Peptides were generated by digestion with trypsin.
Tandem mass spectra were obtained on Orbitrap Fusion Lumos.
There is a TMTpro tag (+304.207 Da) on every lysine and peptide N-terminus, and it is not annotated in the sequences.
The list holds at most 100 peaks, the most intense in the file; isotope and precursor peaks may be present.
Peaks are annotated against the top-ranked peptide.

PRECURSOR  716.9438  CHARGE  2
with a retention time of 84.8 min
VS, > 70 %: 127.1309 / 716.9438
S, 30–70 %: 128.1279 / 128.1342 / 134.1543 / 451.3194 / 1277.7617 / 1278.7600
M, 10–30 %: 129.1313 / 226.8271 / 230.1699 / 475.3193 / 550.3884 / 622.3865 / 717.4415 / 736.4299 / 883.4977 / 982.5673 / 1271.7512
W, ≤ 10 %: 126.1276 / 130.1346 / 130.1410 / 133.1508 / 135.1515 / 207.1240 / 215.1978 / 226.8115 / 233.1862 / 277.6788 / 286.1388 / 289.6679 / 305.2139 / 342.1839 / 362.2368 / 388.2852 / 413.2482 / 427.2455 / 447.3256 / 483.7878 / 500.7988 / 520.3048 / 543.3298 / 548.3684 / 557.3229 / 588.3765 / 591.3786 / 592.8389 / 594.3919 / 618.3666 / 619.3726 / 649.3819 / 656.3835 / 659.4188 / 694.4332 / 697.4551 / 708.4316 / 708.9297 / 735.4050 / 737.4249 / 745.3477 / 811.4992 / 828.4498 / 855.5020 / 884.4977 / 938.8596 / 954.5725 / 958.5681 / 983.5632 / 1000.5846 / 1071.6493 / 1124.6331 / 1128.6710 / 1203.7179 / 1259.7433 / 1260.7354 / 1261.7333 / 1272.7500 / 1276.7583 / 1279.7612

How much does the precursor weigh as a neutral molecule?
Subtract 1.00728 from the m/z and multiply the result by 2: 1431.873 Da.

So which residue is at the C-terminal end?
K = lysine.

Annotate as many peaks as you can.
451.3194 y1+ | 550.3884 y2+ | 697.4551 y3+ | 811.4992 y4+ | 958.5681 y5+ | 1071.6493 y6+ | 362.2368 b1+ | 475.3193 b2+ | 622.3865 b3+ | 736.4299 b4+ | 883.4977 b5+ | 982.5673 b6+ | 447.3256 a2+ | 594.3919 a3+ | 855.5020 a5+ | 954.5725 a6+ | 708.4316 parent-NH3++ | 716.9438 parent++ | 305.2139 cleaved tag | 126.1276 reporter ion | 127.1309 reporter ion | 128.1279 reporter ion | 128.1342 reporter ion | 129.1313 reporter ion | 130.1346 reporter ion | 130.1410 reporter ion | 133.1508 reporter ion | 134.1543 reporter ion | 135.1515 reporter ion | 708.9297 parent-NH3++ M+1 | 717.4415 parent++ M+1 | 884.4977 b5+ M+1 | 983.5632 b6+ M+1

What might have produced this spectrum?
GLFNFVK
Conf.: confident
Other candidates: none in contention

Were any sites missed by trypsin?
No.